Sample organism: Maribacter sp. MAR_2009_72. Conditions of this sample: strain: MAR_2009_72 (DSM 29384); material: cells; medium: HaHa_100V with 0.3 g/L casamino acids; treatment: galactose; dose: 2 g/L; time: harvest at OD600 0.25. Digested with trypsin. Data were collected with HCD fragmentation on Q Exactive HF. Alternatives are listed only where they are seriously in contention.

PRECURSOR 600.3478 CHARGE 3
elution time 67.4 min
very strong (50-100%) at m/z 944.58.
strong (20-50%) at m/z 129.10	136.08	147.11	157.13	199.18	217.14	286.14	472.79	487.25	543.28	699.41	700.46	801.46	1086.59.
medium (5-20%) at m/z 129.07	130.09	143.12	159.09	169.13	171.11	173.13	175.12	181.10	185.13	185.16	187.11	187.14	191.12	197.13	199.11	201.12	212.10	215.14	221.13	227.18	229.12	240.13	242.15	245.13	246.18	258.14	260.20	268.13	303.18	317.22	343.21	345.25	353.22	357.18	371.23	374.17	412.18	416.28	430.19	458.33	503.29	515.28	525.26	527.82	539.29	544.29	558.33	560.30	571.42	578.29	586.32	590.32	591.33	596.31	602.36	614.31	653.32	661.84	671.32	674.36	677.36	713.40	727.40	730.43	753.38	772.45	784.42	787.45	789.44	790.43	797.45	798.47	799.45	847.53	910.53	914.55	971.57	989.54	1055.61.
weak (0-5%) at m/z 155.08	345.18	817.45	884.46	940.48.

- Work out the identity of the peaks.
  y1 +K: 147.11
y2 +V: 246.18
y3 +V: 345.25
y3++: 173.13
y4 +I: 458.33
y5 +I: 571.42
y6 +E: 700.46
y7 +F: 847.53
y8 +P: 944.58
y8++: 472.79
b2 +LA: 185.13
b7: 614.31
b8 +L: 727.40
y1-H2O: 129.10
y1-NH3: 130.09
y9-NH3: 1055.61
y9-H2O++: 527.82
y15-NH3++: 799.45
b6-H2O: 539.29
b7-H2O: 596.31
a2: 157.13
a7: 586.32
internal-SGL-H2O: 240.13
internal-SGL: 258.14
internal-PTS-H2O: 268.13
internal-PTS: 286.14
internal-SSGL: 345.18
internal-APTS: 357.18
internal-PFE: 374.17
internal-PTSSG: 430.19
internal-PFEI: 487.25
internal-PTSSGL: 543.28
internal-PFEIIV: 699.41

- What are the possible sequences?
  LAPTSSGLQPFEIIVVK
Confidence in the match: 0.99
Looks chimeric with: TGLSFTLSPTLSSSLGAR [z=3] - y1 175.12, y3 303.18, y5 503.29, y6 590.32, y7 677.36